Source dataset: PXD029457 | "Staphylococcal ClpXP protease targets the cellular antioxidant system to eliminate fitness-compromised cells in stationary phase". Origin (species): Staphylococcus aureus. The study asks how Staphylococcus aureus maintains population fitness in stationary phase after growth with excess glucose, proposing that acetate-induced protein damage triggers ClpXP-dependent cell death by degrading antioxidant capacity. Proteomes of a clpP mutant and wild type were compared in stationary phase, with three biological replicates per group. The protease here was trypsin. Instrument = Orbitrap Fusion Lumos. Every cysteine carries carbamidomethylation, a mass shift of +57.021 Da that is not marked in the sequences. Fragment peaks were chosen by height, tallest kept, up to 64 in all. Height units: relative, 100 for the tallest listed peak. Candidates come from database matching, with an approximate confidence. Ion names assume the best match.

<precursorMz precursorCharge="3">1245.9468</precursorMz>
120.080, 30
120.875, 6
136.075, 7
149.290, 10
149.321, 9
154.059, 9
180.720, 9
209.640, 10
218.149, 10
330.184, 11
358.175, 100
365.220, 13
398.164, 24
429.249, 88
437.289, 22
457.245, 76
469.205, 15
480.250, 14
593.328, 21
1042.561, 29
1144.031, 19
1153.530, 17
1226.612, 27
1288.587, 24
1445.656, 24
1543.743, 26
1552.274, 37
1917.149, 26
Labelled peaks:
  218.15 y2 +AK
  365.22 y3 +F
  480.25 y4 +D
  593.33 y5 +L
  1042.56 y9
  358.18 b3 +(pyro)-QVF
  457.25 b4 +V
  1226.61 y11-H2O
  330.18 a3
  429.25 a4
  398.16 int PGNE
  469.21 int PGNEA
  120.08 F immonium
Leading candidate: (pyro)-QVFVIPGNEAM(ox)TPIAEVHTEISESDHQAILDFAK
Confidence: low, 60%
Next best: -
Neutral mass: 3734.819 Da